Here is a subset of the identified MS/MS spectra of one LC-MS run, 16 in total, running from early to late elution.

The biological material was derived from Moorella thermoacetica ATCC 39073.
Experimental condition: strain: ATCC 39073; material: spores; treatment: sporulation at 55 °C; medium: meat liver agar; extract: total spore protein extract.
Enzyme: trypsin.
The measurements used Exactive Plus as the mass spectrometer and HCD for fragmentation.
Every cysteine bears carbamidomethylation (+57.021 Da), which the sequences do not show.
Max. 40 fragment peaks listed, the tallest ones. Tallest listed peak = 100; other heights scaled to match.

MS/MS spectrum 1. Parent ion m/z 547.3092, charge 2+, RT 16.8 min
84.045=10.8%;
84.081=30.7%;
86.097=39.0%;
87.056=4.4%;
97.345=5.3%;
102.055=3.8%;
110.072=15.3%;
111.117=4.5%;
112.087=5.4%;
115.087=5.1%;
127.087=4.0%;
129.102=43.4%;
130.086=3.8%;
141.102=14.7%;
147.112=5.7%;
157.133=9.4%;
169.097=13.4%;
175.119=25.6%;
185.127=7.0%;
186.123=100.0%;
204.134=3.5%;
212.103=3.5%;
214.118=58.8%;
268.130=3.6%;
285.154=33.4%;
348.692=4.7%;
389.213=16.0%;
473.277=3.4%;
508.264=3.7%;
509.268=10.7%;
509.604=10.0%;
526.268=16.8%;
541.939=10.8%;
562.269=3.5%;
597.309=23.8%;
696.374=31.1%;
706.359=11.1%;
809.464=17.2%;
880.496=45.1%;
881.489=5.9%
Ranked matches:
* NVAIVAHGGAGK | 99%
Error: -0.1 ppm
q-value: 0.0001
What each peak is: 147.112: y1; 204.134: y2; 389.213: y5; 526.268: y6; 597.309: y7; 696.374: y8; 348.692: y8++; 809.464: y9; 880.496: y10; 214.118: b2; 285.154: b3; 129.102: y1-H2O; 130.086: y1-NH3; 268.130: b3-NH3; 87.056: a1; 186.123: a2; 157.133: internal AI-CO; 185.127: internal AI; 84.081: K-NH3 immonium; 86.097: L/I immonium; 110.072: H immonium

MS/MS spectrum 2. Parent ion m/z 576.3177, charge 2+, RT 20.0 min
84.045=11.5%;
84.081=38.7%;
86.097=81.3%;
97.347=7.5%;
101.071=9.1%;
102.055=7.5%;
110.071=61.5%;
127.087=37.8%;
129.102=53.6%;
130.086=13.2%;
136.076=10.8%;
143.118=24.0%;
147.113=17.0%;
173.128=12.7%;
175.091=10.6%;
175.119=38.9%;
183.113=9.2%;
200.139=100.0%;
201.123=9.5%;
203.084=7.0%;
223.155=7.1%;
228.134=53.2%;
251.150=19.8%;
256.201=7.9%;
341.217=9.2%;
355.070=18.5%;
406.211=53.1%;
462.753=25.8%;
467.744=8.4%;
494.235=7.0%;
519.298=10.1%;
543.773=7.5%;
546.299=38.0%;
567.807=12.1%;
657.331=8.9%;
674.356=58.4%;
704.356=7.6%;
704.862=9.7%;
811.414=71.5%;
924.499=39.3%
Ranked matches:
* NILHQGNVTR | 99%
Error: +0.1 ppm
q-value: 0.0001
What each peak is: 175.119: y1; 546.299: y5; 674.356: y6; 811.414: y7; 406.211: y7++; 924.499: y8; 462.753: y8++; 519.298: y9++; 228.134: b2; 341.217: b3; 657.331: y6-NH3; 200.139: a2; 567.807: precursor-NH3++; 173.128: internal VT-CO; 183.113: internal VT-H2O; 201.123: internal VT; 223.155: internal LH-CO; 251.150: internal LH; 84.045: Q-NH3 immonium; 86.097: L/I immonium; 101.071: Q immonium; 110.071: H immonium

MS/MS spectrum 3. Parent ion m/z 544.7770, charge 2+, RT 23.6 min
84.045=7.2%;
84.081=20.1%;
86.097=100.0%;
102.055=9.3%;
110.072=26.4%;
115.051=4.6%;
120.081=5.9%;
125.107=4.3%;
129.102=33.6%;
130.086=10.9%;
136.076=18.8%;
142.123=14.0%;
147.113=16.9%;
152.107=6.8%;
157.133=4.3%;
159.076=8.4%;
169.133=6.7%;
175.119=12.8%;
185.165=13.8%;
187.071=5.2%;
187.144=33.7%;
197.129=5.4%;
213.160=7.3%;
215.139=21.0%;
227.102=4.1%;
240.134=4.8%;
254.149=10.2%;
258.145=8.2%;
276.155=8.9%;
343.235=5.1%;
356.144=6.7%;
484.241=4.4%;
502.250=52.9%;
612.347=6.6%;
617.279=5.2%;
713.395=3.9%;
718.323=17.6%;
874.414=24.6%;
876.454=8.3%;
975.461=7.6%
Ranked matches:
* LTGVTDPEEK | 99%
Error: -0.2 ppm
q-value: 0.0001
What each peak is: 147.113: y1; 276.155: y2; 502.250: y4; 617.279: y5; 718.323: y6; 874.414: y8; 975.461: y9; 215.139: b2; 129.102: y1-H2O; 130.086: y1-NH3; 258.145: y2-H2O; 484.241: y4-H2O; 197.129: b2-H2O; 254.149: b3-H2O; 187.144: a2; 159.076: internal TG; 227.102: internal PE; 356.144: internal PEE; 84.045: E-H2O immonium; 84.081: K-NH3 immonium; 86.097: L/I immonium; 102.055: E immonium

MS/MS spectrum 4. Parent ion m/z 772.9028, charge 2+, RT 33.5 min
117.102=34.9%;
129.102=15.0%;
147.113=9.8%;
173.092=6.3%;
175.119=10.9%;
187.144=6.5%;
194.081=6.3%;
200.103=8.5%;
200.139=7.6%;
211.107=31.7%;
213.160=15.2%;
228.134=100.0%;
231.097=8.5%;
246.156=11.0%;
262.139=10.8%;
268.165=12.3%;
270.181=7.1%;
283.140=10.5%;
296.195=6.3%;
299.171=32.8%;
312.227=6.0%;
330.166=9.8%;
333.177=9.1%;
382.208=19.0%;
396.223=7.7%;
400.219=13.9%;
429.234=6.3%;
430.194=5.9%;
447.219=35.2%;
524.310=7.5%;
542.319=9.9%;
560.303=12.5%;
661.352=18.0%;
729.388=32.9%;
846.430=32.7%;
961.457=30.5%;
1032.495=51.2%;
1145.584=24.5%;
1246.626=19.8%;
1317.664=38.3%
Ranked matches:
* VQATLADGQTINADK | 99%
Error: +4.4 ppm
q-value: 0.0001
Protein: Dihydrolipoyl dehydrogenase (Moth_1763, Q2RHM5)
Residues: 245-259
What each peak is: 147.113: y1; 262.139: y2; 333.177: y3; 447.219: y4; 560.303: y5; 661.352: y6; 846.430: y8; 961.457: y9; 1032.495: y10; 1145.584: y11; 1246.626: y12; 1317.664: y13; 228.134: b2; 299.171: b3; 400.219: b4; 129.102: y1-H2O; 430.194: y4-NH3; 211.107: b2-NH3; 382.208: b4-H2O; 200.139: a2; 173.092: internal AT; 200.103: internal QA

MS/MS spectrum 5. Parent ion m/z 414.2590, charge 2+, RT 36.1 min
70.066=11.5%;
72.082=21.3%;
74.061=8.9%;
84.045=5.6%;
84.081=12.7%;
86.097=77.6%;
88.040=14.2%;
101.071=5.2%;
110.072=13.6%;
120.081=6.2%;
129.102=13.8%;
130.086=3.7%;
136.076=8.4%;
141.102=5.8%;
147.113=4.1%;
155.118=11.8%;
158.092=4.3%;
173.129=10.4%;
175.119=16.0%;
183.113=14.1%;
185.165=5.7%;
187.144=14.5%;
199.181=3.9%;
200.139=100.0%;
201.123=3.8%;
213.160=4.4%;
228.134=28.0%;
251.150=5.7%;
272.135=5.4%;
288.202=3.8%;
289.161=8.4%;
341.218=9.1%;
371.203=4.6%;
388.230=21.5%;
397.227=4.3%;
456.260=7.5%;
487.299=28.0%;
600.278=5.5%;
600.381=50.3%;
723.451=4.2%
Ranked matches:
* NILVVGGR | 99%
Error: +1.2 ppm
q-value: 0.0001
What each peak is: 175.119: y1; 289.161: y3; 388.230: y4; 487.299: y5; 600.381: y6; 228.134: b2; 341.218: b3; 158.092: y1-NH3; 272.135: y3-NH3; 371.203: y4-NH3; 200.139: a2; 185.165: internal LV-CO; 213.160: internal LV; 72.082: V immonium; 86.097: L/I immonium

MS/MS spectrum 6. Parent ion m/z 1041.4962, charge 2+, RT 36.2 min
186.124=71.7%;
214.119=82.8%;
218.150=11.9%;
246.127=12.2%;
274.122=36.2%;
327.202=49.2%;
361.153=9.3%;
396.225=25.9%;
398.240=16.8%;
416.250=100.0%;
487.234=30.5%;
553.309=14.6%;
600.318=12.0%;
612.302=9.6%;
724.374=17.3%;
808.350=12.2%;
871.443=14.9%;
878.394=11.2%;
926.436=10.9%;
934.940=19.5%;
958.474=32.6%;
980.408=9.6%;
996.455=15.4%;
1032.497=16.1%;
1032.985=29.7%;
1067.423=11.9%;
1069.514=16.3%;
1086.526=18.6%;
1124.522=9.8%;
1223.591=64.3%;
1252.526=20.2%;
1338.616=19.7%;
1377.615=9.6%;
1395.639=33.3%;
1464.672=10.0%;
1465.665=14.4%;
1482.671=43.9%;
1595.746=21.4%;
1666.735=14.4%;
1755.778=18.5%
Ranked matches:
* NVLCLSGDHQSFGNHPTAK | 99%
Error: +1.4 ppm
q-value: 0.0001
What each peak is: 218.150: y2; 416.250: y4; 553.309: y5; 724.374: y7; 871.443: y8; 958.474: y9; 1086.526: y10; 1223.591: y11; 612.302: y11++; 1338.616: y12; 1395.639: y13; 1482.671: y14; 1595.746: y15; 1755.778: y16; 878.394: y16++; 934.940: y17++; 214.119: b2; 327.202: b3; 487.234: b4; 600.318: b5; 996.455: b9; 1124.522: b10; 1666.735: b15; 398.240: y4-H2O; 1069.514: y10-NH3; 1464.672: y14-H2O; 186.124: a2; 1032.497: precursor-H2O++; 1032.985: precursor-NH3++; 246.127: internal LC-CO; 274.122: internal LC; 361.153: internal CLS; 1465.665: y14-H2O iso1

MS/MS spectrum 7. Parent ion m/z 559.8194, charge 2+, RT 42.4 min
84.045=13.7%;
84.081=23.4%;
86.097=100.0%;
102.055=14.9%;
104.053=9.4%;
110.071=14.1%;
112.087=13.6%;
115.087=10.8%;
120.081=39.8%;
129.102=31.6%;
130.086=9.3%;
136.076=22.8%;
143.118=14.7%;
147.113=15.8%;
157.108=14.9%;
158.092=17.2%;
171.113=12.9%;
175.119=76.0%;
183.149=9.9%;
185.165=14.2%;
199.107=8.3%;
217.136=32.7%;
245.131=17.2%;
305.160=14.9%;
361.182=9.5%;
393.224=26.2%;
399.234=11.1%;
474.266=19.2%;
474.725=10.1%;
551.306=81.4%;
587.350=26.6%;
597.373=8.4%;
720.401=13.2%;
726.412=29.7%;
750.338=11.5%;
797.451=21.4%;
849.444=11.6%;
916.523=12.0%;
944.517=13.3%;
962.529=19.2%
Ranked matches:
* RLEVVEAFR | 99%
Error: -0.1 ppm
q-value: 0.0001
What each peak is: 175.119: y1; 393.224: y3; 720.401: y6; 849.444: y7; 962.529: y8; 399.234: b3; 597.373: b5; 726.412: b6; 797.451: b7; 944.517: b8; 157.108: y1-H2O; 158.092: y1-NH3; 305.160: y2-NH3; 916.523: a8; 551.306: precursor-NH3++; 84.045: E-H2O immonium; 86.097: L/I immonium; 102.055: E immonium; 112.087: R-NH3 immonium; 120.081: F immonium

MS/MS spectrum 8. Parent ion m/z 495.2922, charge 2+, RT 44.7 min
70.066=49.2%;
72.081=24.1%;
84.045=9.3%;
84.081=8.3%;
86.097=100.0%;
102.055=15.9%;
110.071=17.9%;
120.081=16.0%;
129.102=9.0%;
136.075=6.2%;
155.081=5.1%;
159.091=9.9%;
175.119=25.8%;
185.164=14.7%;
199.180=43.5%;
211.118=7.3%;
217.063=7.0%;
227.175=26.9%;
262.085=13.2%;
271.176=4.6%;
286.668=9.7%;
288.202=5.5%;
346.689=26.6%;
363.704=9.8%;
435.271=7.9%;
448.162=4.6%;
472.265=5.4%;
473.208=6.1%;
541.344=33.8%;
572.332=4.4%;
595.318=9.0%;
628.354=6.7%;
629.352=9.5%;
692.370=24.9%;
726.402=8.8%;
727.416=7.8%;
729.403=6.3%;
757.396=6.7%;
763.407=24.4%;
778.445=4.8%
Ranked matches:
* IIAPGSYLR | 99%
Error: -0.7 ppm
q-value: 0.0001
What each peak is: 175.119: y1; 288.202: y2; 595.318: y5; 692.370: y6; 346.689: y6++; 763.407: y7; 227.175: b2; 271.176: y2-NH3; 199.180: a2; 155.081: internal PG; 70.066: P immonium; 86.097: L/I immonium; 136.075: Y immonium

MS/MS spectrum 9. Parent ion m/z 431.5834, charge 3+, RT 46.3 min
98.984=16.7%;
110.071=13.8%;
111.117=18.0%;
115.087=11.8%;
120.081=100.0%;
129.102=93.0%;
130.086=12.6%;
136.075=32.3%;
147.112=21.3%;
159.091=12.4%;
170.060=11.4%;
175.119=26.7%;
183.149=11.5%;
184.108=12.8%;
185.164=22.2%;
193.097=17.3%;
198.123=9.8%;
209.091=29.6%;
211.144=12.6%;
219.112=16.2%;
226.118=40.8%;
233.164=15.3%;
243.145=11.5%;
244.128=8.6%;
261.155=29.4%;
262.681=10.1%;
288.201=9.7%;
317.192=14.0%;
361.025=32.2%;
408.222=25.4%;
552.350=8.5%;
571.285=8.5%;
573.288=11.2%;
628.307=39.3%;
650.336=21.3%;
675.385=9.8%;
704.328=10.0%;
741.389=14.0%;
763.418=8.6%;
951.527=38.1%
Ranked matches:
* VNKPLLGYFNK | 99%
Error: -0.4 ppm
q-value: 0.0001
What each peak is: 147.112: y1; 261.155: y2; 408.222: y3; 571.285: y4; 628.307: y5; 741.389: y6; 951.527: y8; 552.350: b5; 129.102: y1-H2O; 130.086: y1-NH3; 243.145: y2-H2O; 244.128: y2-NH3; 120.081: F immonium; 136.075: Y immonium

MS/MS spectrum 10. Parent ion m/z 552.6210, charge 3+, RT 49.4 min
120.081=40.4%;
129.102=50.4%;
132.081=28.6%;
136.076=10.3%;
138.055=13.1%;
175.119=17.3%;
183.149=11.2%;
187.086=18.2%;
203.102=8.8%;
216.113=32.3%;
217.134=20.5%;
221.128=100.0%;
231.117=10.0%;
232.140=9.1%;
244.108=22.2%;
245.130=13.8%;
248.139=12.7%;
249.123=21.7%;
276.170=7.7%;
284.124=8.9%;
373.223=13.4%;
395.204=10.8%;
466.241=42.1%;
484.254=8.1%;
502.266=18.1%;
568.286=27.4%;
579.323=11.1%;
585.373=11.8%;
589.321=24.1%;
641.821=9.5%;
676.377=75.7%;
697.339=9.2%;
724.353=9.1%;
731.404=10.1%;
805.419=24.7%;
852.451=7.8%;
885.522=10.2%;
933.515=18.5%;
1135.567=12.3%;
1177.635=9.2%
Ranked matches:
* TFTEPFKEPIAYGR | 99%
Error: +3.4 ppm
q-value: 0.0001
What each peak is: 175.119: y1; 232.140: y2; 395.204: y3; 466.241: y4; 579.323: y5; 676.377: y6; 805.419: y7; 933.515: y8; 1177.635: y10; 589.321: y10++; 249.123: b2; 221.128: a2; 217.134: internal PF-CO; 245.130: internal PF; 276.170: internal FK; 373.223: internal PFK; 502.266: internal EPFK; 120.081: F immonium; 136.076: Y immonium

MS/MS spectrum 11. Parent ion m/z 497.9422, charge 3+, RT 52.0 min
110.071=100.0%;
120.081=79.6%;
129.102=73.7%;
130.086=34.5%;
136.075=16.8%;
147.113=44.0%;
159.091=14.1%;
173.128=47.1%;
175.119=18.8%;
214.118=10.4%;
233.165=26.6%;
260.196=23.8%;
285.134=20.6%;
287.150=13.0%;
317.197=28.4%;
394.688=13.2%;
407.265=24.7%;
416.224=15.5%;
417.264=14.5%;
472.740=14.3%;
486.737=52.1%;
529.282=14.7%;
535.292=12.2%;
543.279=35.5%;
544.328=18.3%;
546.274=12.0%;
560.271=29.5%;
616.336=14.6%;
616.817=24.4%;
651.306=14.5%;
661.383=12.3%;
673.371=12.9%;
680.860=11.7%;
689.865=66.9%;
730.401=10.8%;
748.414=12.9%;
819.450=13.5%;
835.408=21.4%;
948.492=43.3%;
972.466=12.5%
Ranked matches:
* LFRPFSAEHFLK | 99%
Error: +0.9 ppm
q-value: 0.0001
Protein: Pyruvate:ferredoxin oxidoreductase (Moth_0064, Q2RMD6)
Residues: 302-313
What each peak is: 147.113: y1; 260.196: y2; 407.265: y3; 544.328: y4; 673.371: y5; 416.224: y7++; 616.336: y10++; 689.865: y11++; 417.264: b3; 661.383: b5; 748.414: b6; 819.450: b7; 948.492: b8; 543.279: b9++; 616.817: b10++; 129.102: y1-H2O; 130.086: y1-NH3; 529.282: y9-H2O++; 680.860: y11-H2O++; 730.401: b6-H2O; 233.165: a2; 285.134: internal HF; 110.071: H immonium; 120.081: F immonium

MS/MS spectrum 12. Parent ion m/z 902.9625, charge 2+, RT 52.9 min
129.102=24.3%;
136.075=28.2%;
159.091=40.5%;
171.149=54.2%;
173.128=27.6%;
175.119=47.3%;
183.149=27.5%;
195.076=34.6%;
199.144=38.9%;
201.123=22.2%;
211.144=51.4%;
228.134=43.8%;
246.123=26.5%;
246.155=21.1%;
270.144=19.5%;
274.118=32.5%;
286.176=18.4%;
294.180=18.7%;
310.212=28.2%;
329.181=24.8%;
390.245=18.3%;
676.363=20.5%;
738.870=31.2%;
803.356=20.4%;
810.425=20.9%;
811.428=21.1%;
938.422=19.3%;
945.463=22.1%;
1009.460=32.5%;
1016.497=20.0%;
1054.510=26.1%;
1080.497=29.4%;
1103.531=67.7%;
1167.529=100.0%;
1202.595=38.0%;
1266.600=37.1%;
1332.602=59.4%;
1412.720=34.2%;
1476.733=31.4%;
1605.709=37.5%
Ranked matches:
* LNTPLVSAAM(+15.99)DTVTEAR | 99%
Error: +3.8 ppm
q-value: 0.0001
What each peak is: 175.119: y1; 246.155: y2; 676.363: y6; 938.422: y8; 1009.460: y9; 1080.497: y10; 1167.529: y11; 1266.600: y12; 1476.733: y14; 738.870: y14++; 228.134: b2; 329.181: b3; 945.463: y9-CH4SO; 1016.497: y10-CH4SO; 1103.531: y11-CH4SO; 1202.595: y12-CH4SO; 310.212: internal PLV

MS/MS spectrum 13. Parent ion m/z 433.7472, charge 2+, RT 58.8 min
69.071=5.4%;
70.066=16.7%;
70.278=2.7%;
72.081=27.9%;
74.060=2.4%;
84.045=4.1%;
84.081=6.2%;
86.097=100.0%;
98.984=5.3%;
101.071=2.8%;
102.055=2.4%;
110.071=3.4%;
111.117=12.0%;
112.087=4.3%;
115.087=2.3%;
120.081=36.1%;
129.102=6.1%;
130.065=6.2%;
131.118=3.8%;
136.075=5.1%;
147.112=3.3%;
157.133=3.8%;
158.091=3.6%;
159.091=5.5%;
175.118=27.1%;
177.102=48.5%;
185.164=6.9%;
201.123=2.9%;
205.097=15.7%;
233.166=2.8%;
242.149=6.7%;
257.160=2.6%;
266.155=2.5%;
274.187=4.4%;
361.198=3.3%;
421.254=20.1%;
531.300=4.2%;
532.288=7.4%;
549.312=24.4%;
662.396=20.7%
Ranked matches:
* GFLQFVR | 99%
Error: -1.4 ppm
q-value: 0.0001
Protein: Uncharacterized protein (Moth_0641, Q2RKS0)
Residues: 326-332
What each peak is: 175.118: y1; 274.187: y2; 421.254: y3; 549.312: y4; 662.396: y5; 205.097: b2; 158.091: y1-NH3; 257.160: y2-NH3; 531.300: y4-H2O; 532.288: y4-NH3; 177.102: a2; 242.149: internal LQ; 72.081: V immonium; 84.045: Q-NH3 immonium; 86.097: L/I immonium; 101.071: Q immonium; 112.087: R-NH3 immonium; 120.081: F immonium

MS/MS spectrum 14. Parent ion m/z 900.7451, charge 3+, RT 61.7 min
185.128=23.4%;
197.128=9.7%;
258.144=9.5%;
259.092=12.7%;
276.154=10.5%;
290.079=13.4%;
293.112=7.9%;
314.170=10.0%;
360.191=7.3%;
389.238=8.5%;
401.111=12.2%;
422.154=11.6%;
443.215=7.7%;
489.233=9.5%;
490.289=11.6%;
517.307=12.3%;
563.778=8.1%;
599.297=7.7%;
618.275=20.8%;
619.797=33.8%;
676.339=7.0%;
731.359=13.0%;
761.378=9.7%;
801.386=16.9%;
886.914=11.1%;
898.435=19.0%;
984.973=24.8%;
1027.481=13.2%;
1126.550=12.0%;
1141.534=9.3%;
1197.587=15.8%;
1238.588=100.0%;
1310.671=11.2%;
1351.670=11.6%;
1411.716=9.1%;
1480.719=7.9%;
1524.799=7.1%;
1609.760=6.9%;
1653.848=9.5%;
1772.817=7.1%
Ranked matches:
* ALEECEPVYEELPGWHEDITGAR | 99%
Error: -1.4 ppm
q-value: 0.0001
What each peak is: 517.307: y5; 761.378: y7; 898.435: y8; 1141.534: y10; 1238.588: y11; 619.797: y11++; 1351.670: y12; 676.339: y12++; 1480.719: y13; 1609.760: y14; 1772.817: y15; 886.914: y15++; 984.973: y17++; 185.128: b2; 314.170: b3; 443.215: b4; 197.128: internal PV; 259.092: internal EE; 290.079: internal EC; 293.112: internal YE; 360.191: internal PVY; 422.154: internal YEE; 489.233: internal EPVY; 618.275: internal PVYEE; 731.359: internal PVYEEL

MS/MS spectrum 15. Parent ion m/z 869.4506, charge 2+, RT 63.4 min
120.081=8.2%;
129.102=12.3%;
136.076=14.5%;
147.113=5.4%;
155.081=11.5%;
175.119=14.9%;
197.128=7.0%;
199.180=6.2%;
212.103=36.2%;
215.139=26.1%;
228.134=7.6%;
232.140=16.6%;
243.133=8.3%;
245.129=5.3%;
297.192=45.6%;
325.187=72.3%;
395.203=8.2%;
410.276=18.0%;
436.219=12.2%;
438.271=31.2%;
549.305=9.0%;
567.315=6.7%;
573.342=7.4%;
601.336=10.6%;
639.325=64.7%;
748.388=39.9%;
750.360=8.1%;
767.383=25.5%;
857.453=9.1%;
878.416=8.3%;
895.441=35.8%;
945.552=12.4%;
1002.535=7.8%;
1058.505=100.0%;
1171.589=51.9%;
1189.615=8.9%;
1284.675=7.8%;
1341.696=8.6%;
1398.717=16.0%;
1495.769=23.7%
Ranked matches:
* ELPGGLIYQQPFYGR | 99%
Error: -1.1 ppm
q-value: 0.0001
What each peak is: 175.119: y1; 232.140: y2; 395.203: y3; 639.325: y5; 767.383: y6; 895.441: y7; 1058.505: y8; 1171.589: y9; 1284.675: y10; 1341.696: y11; 1398.717: y12; 1495.769: y13; 748.388: y13++; 243.133: b2; 567.315: b6; 750.360: y6-NH3; 878.416: y7-NH3; 436.219: b5-H2O; 549.305: b6-H2O; 215.139: a2; 155.081: internal PG; 212.103: internal PGG; 228.134: internal GGL; 245.129: internal PF; 325.187: internal LPGG; 438.271: internal PGGLI; 601.336: internal PGGLIY; 120.081: F immonium; 136.076: Y immonium

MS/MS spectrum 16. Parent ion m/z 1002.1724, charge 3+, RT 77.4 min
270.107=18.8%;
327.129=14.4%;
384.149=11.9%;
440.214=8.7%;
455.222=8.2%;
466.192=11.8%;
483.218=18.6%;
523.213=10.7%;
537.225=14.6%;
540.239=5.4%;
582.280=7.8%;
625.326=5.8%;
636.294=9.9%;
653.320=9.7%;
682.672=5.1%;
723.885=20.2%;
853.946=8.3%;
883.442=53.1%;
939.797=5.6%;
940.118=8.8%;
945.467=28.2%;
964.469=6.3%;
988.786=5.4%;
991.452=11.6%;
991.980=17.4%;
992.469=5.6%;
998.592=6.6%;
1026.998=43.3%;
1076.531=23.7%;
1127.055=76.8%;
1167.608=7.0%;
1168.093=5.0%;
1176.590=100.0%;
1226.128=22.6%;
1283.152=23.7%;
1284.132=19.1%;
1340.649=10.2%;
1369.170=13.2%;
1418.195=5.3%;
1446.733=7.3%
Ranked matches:
* LGPGDNVVTVATDGFDRYPSVLENLAER | 90%
Error: +0.5 ppm
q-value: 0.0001
What each peak is: 723.885: y12++; 883.442: y15++; 1026.998: y18++; 1076.531: y19++; 1127.055: y20++; 1176.590: y21++; 1226.128: y22++; 1283.152: y23++; 1340.649: y24++; 1369.170: y25++; 945.467: y26+++; 964.469: y27+++; 440.214: b5; 653.320: b7; 537.225: b6-NH3; 636.294: b7-NH3; 625.326: a7; 270.107: internal PGD; 327.129: internal GPGD; 384.149: internal PGDN; 483.218: internal PGDNV